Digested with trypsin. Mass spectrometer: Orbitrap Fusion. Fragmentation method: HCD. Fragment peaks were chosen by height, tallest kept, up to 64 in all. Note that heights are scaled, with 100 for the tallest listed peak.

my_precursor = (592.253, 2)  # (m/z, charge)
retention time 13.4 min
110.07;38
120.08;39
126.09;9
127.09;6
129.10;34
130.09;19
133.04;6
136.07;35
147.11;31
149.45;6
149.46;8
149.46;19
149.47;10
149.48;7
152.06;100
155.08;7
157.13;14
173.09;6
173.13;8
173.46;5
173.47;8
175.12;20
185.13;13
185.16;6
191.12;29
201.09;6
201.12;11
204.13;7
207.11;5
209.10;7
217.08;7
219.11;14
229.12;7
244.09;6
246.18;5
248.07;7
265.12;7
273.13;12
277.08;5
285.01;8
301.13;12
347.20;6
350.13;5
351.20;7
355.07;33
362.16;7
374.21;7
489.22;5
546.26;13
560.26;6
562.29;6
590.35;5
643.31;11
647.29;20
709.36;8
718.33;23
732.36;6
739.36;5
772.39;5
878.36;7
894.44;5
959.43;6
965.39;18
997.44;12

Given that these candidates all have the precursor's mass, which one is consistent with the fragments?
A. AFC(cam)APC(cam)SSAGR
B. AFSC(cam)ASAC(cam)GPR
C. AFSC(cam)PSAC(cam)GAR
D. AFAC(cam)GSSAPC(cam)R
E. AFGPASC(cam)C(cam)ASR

AFSC(cam)ASAC(cam)GPR, labeled B. For the b and y ions, the match counts are 3 for A, 8 for B, 5 for C, 3 for D and 3 for E.

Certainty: 99%
Marked peaks: 175.12 -> y1; 489.22 -> y4; 560.26 -> y5; 647.29 -> y6; 718.33 -> y7; 878.36 -> y8; 965.39 -> y9; 219.11 -> b2; 191.12 -> a2; 120.08 -> F immonium; 133.04 -> C(cam) immonium